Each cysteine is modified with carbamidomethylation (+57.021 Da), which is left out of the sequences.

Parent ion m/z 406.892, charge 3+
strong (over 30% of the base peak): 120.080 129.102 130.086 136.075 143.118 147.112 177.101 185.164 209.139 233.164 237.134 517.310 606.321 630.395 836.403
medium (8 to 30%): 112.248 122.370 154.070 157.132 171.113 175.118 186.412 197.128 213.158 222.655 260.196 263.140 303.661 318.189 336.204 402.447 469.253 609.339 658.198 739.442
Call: GLVLTEHFFR
Reliability: very high, 99%
Formula: C58H87N15O14; Calculated monoisotopic mass: 1217.6557 Da; Explained intensity: 30%; Measured neutral mass: 1217.654 Da; Order not fixed by the main ion series: G1-L2, V3-L4, T5-E6
Interpreted peaks:
ion	m/z
y1	175.118
y3	469.253
y4	606.321
y4^2	303.661
y6	836.403
b2	171.113
a2	143.118
F immonium	120.080

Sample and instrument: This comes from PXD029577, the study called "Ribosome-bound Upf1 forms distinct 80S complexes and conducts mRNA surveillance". Sample species: Saccharomyces cerevisiae. RNase I-digested lysates; anti-FLAG immunopurification of ribosomes; sucrose cushion pelleting; short SDS-PAGE, in-gel trypsin digestion; nanoLC C18 reversed-phase, 60 min gradient; data-dependent HCD MS/MS on Orbitrap Fusion Lumos or Q Exactive. Conditions of this sample: method: Orbitrap Fusion Lumos, C-terminal FLAG tag dataset. The peptides come from proteins digested with trypsin.